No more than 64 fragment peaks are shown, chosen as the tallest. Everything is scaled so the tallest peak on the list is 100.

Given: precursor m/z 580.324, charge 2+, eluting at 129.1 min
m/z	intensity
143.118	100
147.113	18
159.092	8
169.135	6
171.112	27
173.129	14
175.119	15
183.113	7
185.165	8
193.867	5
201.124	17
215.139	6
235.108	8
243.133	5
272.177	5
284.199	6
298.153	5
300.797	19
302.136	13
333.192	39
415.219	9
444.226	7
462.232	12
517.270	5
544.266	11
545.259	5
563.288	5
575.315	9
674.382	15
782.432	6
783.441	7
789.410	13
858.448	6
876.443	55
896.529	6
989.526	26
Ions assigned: 143.118 (a2), 147.113 (y1), 159.092 (immonium W), 171.112 (b2), 173.129 (int(IS-CO)), 183.113 (int(IS-H2O)), 201.124 (int(IS)), 215.139 (int(LE-CO)), 243.133 (int(LE)), 284.199 (b3), 302.136 (int(SDV)), 333.192 (y2), 415.219 (int(ISDV)), 444.226 (y3-H2O), 462.232 (y3), 575.315 (y4), 674.382 (y5), 789.410 (y6), 876.443 (y7), 989.526 (y8)
Putative IDs:
- GIISDVLEWK	very high
Formula: C54H86N12O16 | Bond coverage: 8 of 9 | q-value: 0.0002 | Observed mass: 1158.633 Da | Residues the ladder does not order: G1-I2

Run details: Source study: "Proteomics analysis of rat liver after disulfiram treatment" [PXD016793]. Organism: Rattus norvegicus. Sample conditions: strain: Sprague-Dawley; material: liver; treatment: disulfiram; dose: 100 mg/kg body weight; medium: standard diet; time: 12 weeks. Digestion enzyme: trypsin. Run on Q Exactive, fragmented with HCD.